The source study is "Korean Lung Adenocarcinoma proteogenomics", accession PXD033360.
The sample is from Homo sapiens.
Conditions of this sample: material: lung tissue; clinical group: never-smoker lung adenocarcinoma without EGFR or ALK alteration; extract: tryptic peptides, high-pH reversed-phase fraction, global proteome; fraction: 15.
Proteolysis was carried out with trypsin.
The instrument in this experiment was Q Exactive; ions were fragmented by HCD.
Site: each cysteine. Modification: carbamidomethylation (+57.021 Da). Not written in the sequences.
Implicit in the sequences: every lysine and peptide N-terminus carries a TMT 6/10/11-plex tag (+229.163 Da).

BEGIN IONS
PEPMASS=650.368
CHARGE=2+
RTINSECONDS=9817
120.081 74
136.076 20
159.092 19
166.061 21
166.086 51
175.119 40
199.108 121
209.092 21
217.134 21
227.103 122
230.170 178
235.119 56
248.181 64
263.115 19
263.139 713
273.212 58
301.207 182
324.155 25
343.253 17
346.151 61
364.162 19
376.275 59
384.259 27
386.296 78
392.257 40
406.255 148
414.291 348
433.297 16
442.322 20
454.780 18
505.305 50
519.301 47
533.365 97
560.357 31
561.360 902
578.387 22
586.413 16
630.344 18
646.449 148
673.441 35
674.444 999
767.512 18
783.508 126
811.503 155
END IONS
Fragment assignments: 166.09: y1+, 263.14: y2+, 301.21: b1+, 414.29: b2+, 561.36: b3+, 674.44: b4+, 811.50: b5+, 406.26: b5++, 454.78: b6++, 519.30: b7++, 273.21: a1+, 386.30: a2+, 533.37: a3+, 646.45: a4+, 783.51: a5+, 199.11: int PE-CO, 209.09: int PE-H2O, 227.10: int PE, 235.12: int HP, 324.16: int PEP, 346.15: int HPE-H2O, 364.16: int HPE, 120.08: immonium F, 230.17: intact tag
Sequence: AIFLHPEPF (65%); ALFLHPEPF (35%)
These differ only by I and L, which have the same mass.
Precursor neutral mass: 1298.721 Da